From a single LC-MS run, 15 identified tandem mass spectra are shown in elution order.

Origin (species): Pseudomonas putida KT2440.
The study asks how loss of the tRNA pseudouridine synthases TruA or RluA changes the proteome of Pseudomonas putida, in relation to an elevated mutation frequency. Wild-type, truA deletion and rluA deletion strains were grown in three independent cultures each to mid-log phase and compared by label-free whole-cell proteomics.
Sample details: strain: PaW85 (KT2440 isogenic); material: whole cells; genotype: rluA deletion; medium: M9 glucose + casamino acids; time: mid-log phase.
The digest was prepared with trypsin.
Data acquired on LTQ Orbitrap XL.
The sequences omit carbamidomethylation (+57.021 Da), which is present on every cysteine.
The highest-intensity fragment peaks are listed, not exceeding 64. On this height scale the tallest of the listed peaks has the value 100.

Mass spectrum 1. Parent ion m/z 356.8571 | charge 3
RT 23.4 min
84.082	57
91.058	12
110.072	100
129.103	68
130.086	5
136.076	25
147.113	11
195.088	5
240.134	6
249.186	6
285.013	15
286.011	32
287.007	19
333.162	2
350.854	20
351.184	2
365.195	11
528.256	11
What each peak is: 84.08 [imm K-NH3], 110.07 [imm H], 129.10 [y1-H2O], 130.09 [y1-NH3], 136.08 [imm Y], 147.11 [y1], 195.09 [b2], 333.16 [b6²⁺], 350.85 [p-H2O³⁺], 351.18 [p-NH3³⁺], 365.20 [b4], 528.26 [b5]
Best candidate: HGVAYHEKK (very high, 99%)
PTMs: none
Elemental formula: C48H73N15O13
Source protein: Oxidoreductase with FAD/NAD(P)-binding domain (yhiN, Q88D74)
Stretches of unproven order: H1-G2, V3-A4, E7-K8

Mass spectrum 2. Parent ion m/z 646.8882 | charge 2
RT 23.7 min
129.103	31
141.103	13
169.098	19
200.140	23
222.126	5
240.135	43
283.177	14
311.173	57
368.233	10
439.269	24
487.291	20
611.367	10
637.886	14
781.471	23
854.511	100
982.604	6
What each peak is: 129.10 [y1-H2O], 141.10 [a2], 169.10 [b2], 200.14 [internal AK], 222.13 [b3-H2O], 240.14 [b3], 283.18 [a4], 311.17 [b4], 368.23 [internal PAAK], 439.27 [b5], 487.29 [y5], 611.37 [y13²⁺], 637.89 [p-H2O²⁺], 854.51 [y9], 982.60 [y10]
Best candidate: APAAKPAAKPAATK (high, 85%)
PTMs: none
Elemental formula: C58H101N17O16
Source protein: Transcriptional regulatory protein AlgP (algP, Q88RD8)
Stretches of unproven order: P6-K9, P10-K14

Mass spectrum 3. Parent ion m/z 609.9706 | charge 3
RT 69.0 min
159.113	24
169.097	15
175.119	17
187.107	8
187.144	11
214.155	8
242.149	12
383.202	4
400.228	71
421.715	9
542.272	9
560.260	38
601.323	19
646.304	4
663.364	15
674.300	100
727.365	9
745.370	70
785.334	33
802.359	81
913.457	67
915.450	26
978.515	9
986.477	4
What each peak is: 159.11 [a2], 169.10 [b2-H2O], 175.12 [y1], 187.11 [b2], 214.16 [internal LQ-CO], 242.15 [internal LQ], 383.20 [y3-NH3], 400.23 [y3], 421.72 [b8²⁺], 542.27 [y9²⁺], 560.26 [y4], 646.30 [b6], 674.30 [y5], 727.37 [b7-H2O], 745.37 [b7], 785.33 [y6-NH3], 802.36 [y6], 913.46 [b9], 915.45 [y7], 986.48 [y8]
Best candidate: SVEKSDVPALQNCPQR (very high, 99%)
PTMs: only the fixed ones
Elemental formula: C75H126N24O27S
Source protein: Small ribosomal subunit protein uS12 (rpsL, Q88QP0)
Stretches of unproven order: S1-V2, E3-D6, P14-Q15

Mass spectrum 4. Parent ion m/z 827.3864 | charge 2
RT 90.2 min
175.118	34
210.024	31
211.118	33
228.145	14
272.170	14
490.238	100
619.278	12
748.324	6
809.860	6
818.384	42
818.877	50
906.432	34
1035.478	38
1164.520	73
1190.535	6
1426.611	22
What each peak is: 175.12 [y1], 211.12 [b2-NH3], 228.15 [b2], 490.24 [b4], 619.28 [b5], 748.32 [b6], 818.38 [p-H2O²⁺], 818.88 [p-NH3²⁺], 906.43 [y8], 1035.48 [y9], 1164.52 [y10], 1190.54 [b10], 1426.61 [y12]
Best candidate: ARFDEESNLQMASR (high, 90%)
PTMs: none
Elemental formula: C67H108N22O25S
Source protein: Polyphosphate kinase (ppk, Q88CG4)
Stretches of unproven order: A1-R2, F3-D4, S7-Q10, M11-S13

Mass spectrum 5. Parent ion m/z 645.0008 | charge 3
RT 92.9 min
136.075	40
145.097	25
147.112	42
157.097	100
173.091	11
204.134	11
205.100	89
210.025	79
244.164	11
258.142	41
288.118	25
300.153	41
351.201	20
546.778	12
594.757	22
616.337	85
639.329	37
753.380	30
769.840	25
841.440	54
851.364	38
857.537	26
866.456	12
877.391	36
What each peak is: 147.11 [y1], 204.13 [y2], 300.15 [y5-NH3²⁺], 351.20 [y3], 546.78 [y9²⁺], 639.33 [p-NH3³⁺], 753.38 [y6], 841.44 [b8], 866.46 [y7]
Best candidate: KGLGEIENPELHQHFGK (high, 90%)
PTMs: none
Elemental formula: C86H133N25O26
Source protein: Ribonuclease P protein component (rnpA, P0A167)
Stretches of unproven order: K1-N8, P9-E10, H12-H14

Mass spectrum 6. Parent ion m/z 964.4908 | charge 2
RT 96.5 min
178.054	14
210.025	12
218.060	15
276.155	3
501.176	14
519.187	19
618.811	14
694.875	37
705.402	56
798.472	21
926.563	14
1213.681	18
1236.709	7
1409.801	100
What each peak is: 218.06 [b2], 276.16 [y2], 501.18 [b5-H2O], 519.19 [b5], 705.40 [y13²⁺], 798.47 [y7], 926.56 [y8], 1213.68 [y11], 1409.80 [y13]
Best candidate: GCETAPVTADKPAQLIEK (high, 90%)
PTMs: only the fixed ones
Elemental formula: C82H138N22O29S
Source protein: Transposase (PP_0637, Q877Q0)
Stretches of unproven order: G1-C2, E3-A5, P6-V7, T8-D10, P12-I16, E17-K18

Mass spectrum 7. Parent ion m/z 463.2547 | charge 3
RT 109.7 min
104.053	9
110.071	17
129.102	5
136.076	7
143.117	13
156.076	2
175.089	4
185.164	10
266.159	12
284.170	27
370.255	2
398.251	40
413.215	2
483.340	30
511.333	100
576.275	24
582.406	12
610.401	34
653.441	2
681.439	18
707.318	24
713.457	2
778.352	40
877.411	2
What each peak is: 104.05 [imm M], 110.07 [imm H], 129.10 [y1-H2O], 136.08 [imm Y], 266.16 [y2-H2O], 284.17 [y2], 370.26 [a4], 398.25 [b4], 413.22 [y3], 483.34 [a5], 511.33 [b5], 576.28 [y4], 582.41 [a6], 610.40 [b6], 653.44 [a7], 681.44 [b7], 707.32 [y5], 778.35 [y6]
Best candidate: RLGALVAMYEHK (very high, 99%)
PTMs: none
Elemental formula: C62H102N18O16S
Stretches of unproven order: R1-A4, H11-K12

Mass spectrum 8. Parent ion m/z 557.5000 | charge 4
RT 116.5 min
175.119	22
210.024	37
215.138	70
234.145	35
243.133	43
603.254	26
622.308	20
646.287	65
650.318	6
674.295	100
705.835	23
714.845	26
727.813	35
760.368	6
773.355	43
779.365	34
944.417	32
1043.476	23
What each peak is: 175.12 [y1], 243.13 [y3²⁺], 603.25 [b5], 622.31 [y4], 646.29 [y11²⁺], 674.30 [b6], 727.81 [y12²⁺], 773.36 [b7], 944.42 [b17-H2O²⁺]
Best candidate: MRAEDAVYGGEMSAHHYFR (high, 90%)
PTMs: none
Elemental formula: C96H139N29O29S2
Source protein: phosphomannomutase (cpsG, Q88LZ9)
Stretches of unproven order: M1-D5, G9-H15, Y17-F18

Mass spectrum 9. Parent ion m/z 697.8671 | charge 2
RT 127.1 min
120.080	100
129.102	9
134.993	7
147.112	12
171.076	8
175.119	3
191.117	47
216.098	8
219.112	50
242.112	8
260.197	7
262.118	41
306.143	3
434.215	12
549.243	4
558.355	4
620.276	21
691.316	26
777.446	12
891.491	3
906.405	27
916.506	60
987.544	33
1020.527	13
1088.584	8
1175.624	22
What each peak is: 120.08 [imm F], 129.10 [y1-H2O], 147.11 [y1], 260.20 [y2], 262.12 [b2], 777.45 [y6], 891.49 [y7], 1020.53 [y8]
Best candidate: FNIENPYEKLK (very high, 98%)
PTMs: none
Elemental formula: C65H99N15O19
Source protein: Adenylosuccinate lyase (purB, Q88FR7)
Stretches of unproven order: F1-N2, P6-K9
Likely also present: FASTAGSDVAQVLK [z=2] - 219.11 [b2], 306.14 [b3], 558.36 [y5], 916.51 [y9], 987.54 [y10], 1088.58 [y11], 1175.62 [y12]

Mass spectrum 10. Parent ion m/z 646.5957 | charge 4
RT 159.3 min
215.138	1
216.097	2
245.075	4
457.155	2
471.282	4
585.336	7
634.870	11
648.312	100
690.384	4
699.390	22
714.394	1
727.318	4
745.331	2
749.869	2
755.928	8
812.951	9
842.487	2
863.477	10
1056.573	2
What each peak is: 215.14 [internal LT], 216.10 [internal TN], 245.08 [internal DE], 457.16 [b4-NH3], 471.28 [y9²⁺], 585.34 [y11²⁺], 634.87 [y12²⁺], 690.38 [y13-H2O²⁺], 699.39 [y13²⁺], 714.39 [y7], 727.32 [b7-H2O], 745.33 [b7], 755.93 [y14²⁺], 812.95 [y15²⁺], 842.49 [y8], 863.48 [y16²⁺], 1056.57 [y10]
Best candidate: QTDELTGLTNIEVLDVKDRPAAGK (high, 90%)
PTMs: none
Elemental formula: C110H187N31O40
Source protein: DNA-directed RNA polymerase subunit beta' (rpoC, Q88QP1)
Stretches of unproven order: Q1-G7, D18-K24

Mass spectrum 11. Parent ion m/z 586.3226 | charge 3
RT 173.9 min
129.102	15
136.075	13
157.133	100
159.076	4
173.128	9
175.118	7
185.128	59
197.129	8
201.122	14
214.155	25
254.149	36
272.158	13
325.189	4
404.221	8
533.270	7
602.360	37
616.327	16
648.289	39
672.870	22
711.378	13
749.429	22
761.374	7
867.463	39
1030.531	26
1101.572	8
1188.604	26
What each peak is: 129.10 [y1-H2O], 136.08 [imm Y], 157.13 [a2], 159.08 [internal AS], 185.13 [b2], 201.12 [y2-NH3], 254.15 [internal LAS-H2O], 272.16 [internal LAS], 325.19 [b4-H2O], 711.38 [y6], 867.46 [y8], 1030.53 [y9], 1101.57 [y10], 1188.60 [y11]
Best candidate: ALASILSAYGVDQHLAK (high, 90%)
PTMs: none
Elemental formula: C79H129N21O24
Source protein: ATP-binding protein (PP_3988, Q88FU4)
Stretches of unproven order: A1-L2, A3-L6, G10-V11, D12-K17

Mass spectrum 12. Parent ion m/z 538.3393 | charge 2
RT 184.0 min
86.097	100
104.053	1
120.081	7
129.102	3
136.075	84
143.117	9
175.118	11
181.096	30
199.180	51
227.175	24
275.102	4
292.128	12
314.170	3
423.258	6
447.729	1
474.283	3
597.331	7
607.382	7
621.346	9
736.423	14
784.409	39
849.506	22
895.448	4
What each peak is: 86.10 [imm L/I], 129.10 [y1-H2O], 136.08 [imm Y], 199.18 [a2], 227.18 [b2], 314.17 [internal IEA], 423.26 [y3], 607.38 [y5], 736.42 [y6], 849.51 [y7]
Best candidate: LLIEAIYLK (very high, 98%)
PTMs: none
Elemental formula: C53H90N10O13
Source protein: Putative methyltransferase Cher3 (cheR3, Q88GG4)
Stretches of unproven order: A5-I6, Y7-K9

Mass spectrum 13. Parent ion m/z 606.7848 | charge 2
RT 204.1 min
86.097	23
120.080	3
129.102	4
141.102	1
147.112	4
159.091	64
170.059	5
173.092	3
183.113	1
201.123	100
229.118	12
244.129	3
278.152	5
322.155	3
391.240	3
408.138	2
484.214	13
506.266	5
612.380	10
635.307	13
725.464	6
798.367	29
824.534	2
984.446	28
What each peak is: 86.10 [imm L/I], 129.10 [y1-H2O], 147.11 [y1], 159.09 [imm W], 201.12 [a2], 229.12 [b2], 278.15 [y2], 391.24 [y3], 408.14 [internal YED], 484.21 [y7-NH3²⁺], 506.27 [y4], 635.31 [y5], 798.37 [y6], 984.45 [y7]
Best candidate: DIWYEDLMK (very high, 99%)
PTMs: none
Elemental formula: C56H81N11O17S
Source protein: Acetyl-coenzyme A synthetase 1 (acsA1, Q88EH6)
Stretches of unproven order: D1-I2

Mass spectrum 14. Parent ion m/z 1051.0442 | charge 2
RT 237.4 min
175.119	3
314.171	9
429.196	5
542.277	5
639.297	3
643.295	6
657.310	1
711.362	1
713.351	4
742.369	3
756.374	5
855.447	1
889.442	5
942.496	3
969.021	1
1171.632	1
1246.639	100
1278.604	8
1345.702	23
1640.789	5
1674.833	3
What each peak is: 175.12 [y1], 314.17 [b3], 429.20 [internal AELD], 542.28 [b5], 639.30 [b6-H2O], 657.31 [b6], 756.37 [b7], 855.45 [b8], 889.44 [y8], 1246.64 [y11], 1345.70 [y12], 1674.83 [y15]
Best candidate: LAELDDVVPFLTENELGAR (high, 90%)
PTMs: none
Elemental formula: C93H149N23O32
Source protein: ThiJ/PfpI family protein (PP_3431, Q88HC9)
Stretches of unproven order: L1-E3, P9-L11, T12-A18

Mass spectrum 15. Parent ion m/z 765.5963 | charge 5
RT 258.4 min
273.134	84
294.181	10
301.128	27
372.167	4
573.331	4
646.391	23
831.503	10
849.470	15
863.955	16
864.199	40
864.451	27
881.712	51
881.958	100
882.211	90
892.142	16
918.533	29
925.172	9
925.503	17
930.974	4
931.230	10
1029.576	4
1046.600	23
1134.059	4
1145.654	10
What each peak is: 273.13 [a2], 294.18 [y2], 301.13 [b2], 372.17 [b3], 573.33 [y11²⁺], 646.39 [y6], 831.50 [y8], 892.14 [y24³⁺], 918.53 [y9], 925.17 [y25³⁺], 925.50 [y25³⁺ M+1], 1029.58 [y10-NH3], 1046.60 [y10], 1145.65 [y11]
Best candidate: NWACYDKIVETLTRLEDDETLLVQSGKPVGVFK (high, 90%)
PTMs: only the fixed ones
Elemental formula: C171H271N43O54S
Source protein: Urocanate hydratase (hutU, Q88CZ6)
Stretches of unproven order: N1-W2, C4-I8, E10-L22, G26-K27, P28-V31, F32-K33